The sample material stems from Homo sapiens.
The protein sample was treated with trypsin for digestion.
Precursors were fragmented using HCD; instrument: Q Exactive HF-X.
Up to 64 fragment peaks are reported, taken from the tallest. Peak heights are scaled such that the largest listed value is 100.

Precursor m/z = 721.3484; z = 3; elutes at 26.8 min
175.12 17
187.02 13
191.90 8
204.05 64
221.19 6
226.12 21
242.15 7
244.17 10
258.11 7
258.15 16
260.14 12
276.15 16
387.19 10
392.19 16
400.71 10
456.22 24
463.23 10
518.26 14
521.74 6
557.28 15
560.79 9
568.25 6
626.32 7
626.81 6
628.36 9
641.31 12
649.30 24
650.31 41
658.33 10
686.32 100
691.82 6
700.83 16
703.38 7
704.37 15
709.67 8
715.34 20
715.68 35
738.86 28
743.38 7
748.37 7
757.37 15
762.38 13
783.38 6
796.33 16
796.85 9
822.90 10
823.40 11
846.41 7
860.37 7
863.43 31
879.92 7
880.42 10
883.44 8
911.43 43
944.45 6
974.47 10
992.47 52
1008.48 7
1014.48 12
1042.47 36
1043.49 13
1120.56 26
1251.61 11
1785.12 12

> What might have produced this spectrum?
GGTRGQEPQMKETIMNQEK
Confidence: 99%
Runners-up: none in contention

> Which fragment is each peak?
226.12 = int(PQ), 258.15 = y2-H2O, 260.14 = int(MK), 276.15 = y2, 387.19 = y3-NH3, 392.19 = b8++, 456.22 = b9++, 518.26 = y4, 521.74 = b10++, 557.28 = b6, 560.79 = y9++, 641.31 = b12-H2O++, 649.30 = y5, 650.31 = b12++, 658.33 = a7, 686.32 = b7, 691.82 = b13-H2O++, 700.83 = b13++, 715.34 = prec-H2O+++, 715.68 = prec-NH3+++, 738.86 = y12++, 748.37 = b14-H2O++, 757.37 = b14++, 762.38 = y6, 783.38 = b8, 822.90 = b15++, 823.40 = b15++ isotope, 846.41 = y7-NH3, 863.43 = y7, 879.92 = b16++, 880.42 = b16++ isotope, 883.44 = a9, 911.43 = b9, 974.47 = y8-H2O, 992.47 = y8, 1008.48 = b18++, 1014.48 = a10, 1042.47 = b10, 1120.56 = y9, 1251.61 = y10

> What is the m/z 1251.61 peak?
The peak at m/z 1251.61 comes from y10, that is, the last 10 residues (MKETIMNQEK), charge 1+.

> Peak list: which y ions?
y2, y4, y5, y6, y7, y8, y9, y10 and y12.

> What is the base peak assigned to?
It is b7 at m/z 686.32: the first 7 residues (GGTRGQE), charge 1+.

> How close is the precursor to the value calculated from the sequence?
A theoretical m/z of 721.3491 puts the error at -1.0 ppm.